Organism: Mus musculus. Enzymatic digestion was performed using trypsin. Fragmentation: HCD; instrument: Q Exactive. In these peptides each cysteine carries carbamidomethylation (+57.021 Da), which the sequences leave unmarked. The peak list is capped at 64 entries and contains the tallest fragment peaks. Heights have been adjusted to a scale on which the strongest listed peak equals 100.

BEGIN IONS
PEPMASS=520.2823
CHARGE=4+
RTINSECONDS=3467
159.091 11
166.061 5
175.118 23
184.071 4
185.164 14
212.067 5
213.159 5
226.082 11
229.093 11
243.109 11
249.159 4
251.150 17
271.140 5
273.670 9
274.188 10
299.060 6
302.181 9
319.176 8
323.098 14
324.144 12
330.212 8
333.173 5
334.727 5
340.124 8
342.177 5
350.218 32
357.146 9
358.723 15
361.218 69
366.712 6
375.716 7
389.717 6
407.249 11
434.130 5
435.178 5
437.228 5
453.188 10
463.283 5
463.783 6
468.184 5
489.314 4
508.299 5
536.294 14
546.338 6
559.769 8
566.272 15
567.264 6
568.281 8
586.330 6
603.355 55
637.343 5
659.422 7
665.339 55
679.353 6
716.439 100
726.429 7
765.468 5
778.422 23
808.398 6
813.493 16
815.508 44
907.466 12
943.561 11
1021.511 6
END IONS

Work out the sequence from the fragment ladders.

Precursor: m/z 520.2823; charge: 4+; neutral mass: 2077.100 Da.

Starting from water plus a proton (19.018), the y series reads from the C-terminus:
y1 175.118: +156.100 = R
y2 274.188: +99.070 = V
y3 361.218: +87.030 = S
y ion 603.355: +242.137 = a gap (could be E + L/I, or K + N, in either order)
y ion 716.439: +113.084 = L/I
y ion 815.508: +99.069 = V
y ion 943.561: +128.053 = Q
From the last y ion to the intact peptide (MH+): 1134.55 = an unassigned stretch

b ladder, starting at 1.007 for a proton, read from the N-terminus:
b2 213.159: +212.152 = a gap (could be L/I + V, in either order)
b3 350.218: +137.059 = H
b4 536.294: +186.076 = W
b5 665.339: +129.045 = E
b6 778.422: +113.083 = L/I
b7 907.466: +129.044 = E
b8 1021.511: +114.045 = N

The complement of y 943.561 lies 114.04 from b 1021.511: N

So far the sequence reads <212.152>HWELENNQVL<242.137>SVR, with masses in place of the unread parts. I and L are not distinguished.

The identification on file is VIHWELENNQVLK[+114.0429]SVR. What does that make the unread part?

VI weighs 212.152, for the gap of 212.152.
K[+114.0429] weighs 242.138, for the gap of 242.137.
Calculated mass 2077.107 Da; observed 2077.100 Da.

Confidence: 99%
Labelled peaks:
159.091 → imm. W
175.118 → y1
185.164 → a2
213.159 → b2
229.093 → internal NN
243.109 → internal NQ
251.150 → internal IH
274.188 → y2
302.181 → y4++
324.144 → internal HW
333.173 → b5++
342.177 → internal NQV
350.218 → b3
358.723 → y5++
361.218 → y3
389.717 → b6++
435.178 → internal HWE-H2O
437.228 → internal IHW
453.188 → internal HWE
463.283 → y7-H2O++
463.783 → y7-H2O++ isotope
508.299 → a4
536.294 → b4
559.769 → b9-NH3++
566.272 → internal IHWE
568.281 → b9++
586.330 → y9++
603.355 → y4
637.343 → a5
665.339 → b5
716.439 → y5
778.422 → b6
815.508 → y6
907.466 → b7
943.561 → y7
1021.511 → b8